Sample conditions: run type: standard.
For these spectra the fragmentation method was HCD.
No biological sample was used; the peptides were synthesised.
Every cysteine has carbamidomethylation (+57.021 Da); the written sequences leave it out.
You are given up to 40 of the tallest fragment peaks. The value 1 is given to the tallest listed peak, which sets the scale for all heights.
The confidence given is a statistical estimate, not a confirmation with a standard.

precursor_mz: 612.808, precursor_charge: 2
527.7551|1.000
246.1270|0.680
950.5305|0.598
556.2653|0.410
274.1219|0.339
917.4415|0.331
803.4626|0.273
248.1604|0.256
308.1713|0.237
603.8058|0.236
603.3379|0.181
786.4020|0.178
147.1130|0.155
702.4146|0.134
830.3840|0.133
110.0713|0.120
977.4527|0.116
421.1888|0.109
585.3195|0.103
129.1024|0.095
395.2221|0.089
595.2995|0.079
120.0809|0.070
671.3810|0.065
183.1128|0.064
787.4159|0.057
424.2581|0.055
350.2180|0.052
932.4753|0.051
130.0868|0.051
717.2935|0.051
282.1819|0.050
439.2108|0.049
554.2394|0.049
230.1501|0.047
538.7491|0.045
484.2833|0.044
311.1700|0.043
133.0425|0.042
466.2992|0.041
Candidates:
- LGHMDYLFTK (firm)
Mods: none | Theoretical neutral mass: 1223.6009 Da | Explained intensity: 54%
Peak annotations: 110.0713 [imm H], 120.0809 [imm F], 129.1024 [y1-H2O], 130.0868 [y1-NH3], 147.1130 [y1], 230.1501 [y2-H2O], 248.1604 [y2], 308.1713 [b3], 439.2108 [b4], 527.7551 [y8^2+], 554.2394 [b5], 556.2653 [y9^2+], 603.8058 [parent-H2O^2+], 671.3810 [y5], 717.2935 [b6], 786.4020 [y6], 830.3840 [b7], 917.4415 [y7], 977.4527 [b8]